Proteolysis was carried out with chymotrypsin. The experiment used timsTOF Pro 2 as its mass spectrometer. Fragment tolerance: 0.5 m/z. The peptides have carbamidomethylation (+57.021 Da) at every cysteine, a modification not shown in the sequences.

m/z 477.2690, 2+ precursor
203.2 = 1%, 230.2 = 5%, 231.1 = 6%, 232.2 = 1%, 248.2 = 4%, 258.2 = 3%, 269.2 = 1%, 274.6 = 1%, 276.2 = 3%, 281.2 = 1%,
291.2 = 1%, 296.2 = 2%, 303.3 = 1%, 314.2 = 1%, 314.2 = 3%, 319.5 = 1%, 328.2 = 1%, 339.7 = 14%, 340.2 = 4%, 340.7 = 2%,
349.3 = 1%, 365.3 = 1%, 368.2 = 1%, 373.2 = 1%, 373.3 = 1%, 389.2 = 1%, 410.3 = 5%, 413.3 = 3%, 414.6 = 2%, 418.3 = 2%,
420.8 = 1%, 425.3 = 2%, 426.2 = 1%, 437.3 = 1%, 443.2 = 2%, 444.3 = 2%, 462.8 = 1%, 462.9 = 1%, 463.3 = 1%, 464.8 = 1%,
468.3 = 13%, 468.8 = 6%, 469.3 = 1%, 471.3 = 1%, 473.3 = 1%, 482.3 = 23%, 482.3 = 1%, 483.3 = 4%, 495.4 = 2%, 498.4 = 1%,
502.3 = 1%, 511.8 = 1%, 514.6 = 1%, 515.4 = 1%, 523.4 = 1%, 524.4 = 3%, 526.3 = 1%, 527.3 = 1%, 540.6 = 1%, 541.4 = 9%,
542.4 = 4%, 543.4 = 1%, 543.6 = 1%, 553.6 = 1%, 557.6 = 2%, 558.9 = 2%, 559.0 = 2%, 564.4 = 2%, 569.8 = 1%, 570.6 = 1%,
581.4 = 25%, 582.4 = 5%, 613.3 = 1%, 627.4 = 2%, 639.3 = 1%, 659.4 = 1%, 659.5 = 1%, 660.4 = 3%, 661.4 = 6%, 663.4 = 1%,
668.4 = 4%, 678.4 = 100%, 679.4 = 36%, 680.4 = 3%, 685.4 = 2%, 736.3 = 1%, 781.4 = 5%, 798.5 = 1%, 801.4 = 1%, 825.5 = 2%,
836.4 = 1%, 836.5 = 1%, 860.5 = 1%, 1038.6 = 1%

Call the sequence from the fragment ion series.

With a charge of 2+, the precursor at m/z 477.2690 amounts to 952.523 Da as a neutral molecule.

y series read C-terminus first; origin at water plus a proton (19.018):
y 425.3: +406.3 = an unassigned stretch
y 482.3: +57.0 = G
y 581.4: +99.1 = V
y 678.4: +97.0 = P
y 825.5: +147.1 = F
Beyond the last y ion, up to the whole peptide (MH+): 128.0 = K/Q

Together the steps give (K/Q)FPVG(406.3 Da), with each open stretch written as its mass.

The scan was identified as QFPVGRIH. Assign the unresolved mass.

Gap 406.3 -> RIH (406.244)
Its calculated mass is 952.524 Da, and the precursor gives 952.523.

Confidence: high, 99%
Assigned peaks:
- 678.4: y6
- 679.4: y6 isotope
- 581.4: y5
- 482.3: y4
- 339.7: y6 2+
- 468.3: prec-H2O 2+
- 661.4: y6-NH3
- 781.4: b7-NH3
- 582.4: y5 isotope
- 668.4: b6-NH3
- 248.2: a2
- 660.4: y6-H2O
- 276.2: b2
- 258.2: b2-H2O
- 413.3: y7 2+
- 825.5: y7
- 425.3: y3
- 564.4: y5-NH3